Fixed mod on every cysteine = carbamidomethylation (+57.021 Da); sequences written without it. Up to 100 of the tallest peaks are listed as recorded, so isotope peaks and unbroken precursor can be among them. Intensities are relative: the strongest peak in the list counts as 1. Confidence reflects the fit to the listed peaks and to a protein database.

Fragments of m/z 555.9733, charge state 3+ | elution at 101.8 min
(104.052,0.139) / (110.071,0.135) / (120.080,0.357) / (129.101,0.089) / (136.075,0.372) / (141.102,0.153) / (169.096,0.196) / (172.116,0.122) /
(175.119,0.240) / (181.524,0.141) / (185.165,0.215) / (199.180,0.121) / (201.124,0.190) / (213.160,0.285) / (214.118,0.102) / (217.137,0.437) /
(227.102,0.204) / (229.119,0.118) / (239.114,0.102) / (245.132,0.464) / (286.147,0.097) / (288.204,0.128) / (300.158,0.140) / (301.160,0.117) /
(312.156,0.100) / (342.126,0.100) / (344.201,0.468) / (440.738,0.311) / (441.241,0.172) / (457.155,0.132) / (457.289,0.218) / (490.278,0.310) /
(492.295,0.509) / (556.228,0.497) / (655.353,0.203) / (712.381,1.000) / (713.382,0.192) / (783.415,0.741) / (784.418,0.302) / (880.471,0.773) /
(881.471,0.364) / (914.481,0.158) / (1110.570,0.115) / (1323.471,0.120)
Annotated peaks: 175.119 y1, 492.295 y4, 655.353 y5, 712.381 y6, 783.415 y7, 880.471 y8, 440.738 y8++, 1110.570 y10, 245.132 b2, 344.201 b3, 457.289 b4, 217.137 a2, 141.102 internal PA-CO, 169.096 internal PA, 185.165 internal LV-CO, 201.124 internal VE-CO, 213.160 internal LV, 229.119 internal VE, 104.052 imm. M, 120.080 imm. F, 136.075 imm. Y, 441.241 y8++ isotope, 713.382 y6 isotope, 784.418 y7 isotope, 881.471 y8 isotope
Top hit: MLVLVETPAGYGLFR
Probability: 0.99
Precursor error: +1.2 ppm
Source protein: Nucleolar protein 5, putative (TGME49_205510, S8F8S4)
Protein positions: 1-15
Residues the ladder does not order: M1-L2, E6-T7, G12-F14

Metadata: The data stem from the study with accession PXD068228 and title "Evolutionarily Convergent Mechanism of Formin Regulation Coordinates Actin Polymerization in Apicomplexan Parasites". Biological source: Toxoplasma gondii ME49. Conditions of this sample: strain: ME49; extract: in-gel tryptic digest. Proteins were subjected to digestion with trypsin. Instrument: Orbitrap Eclipse.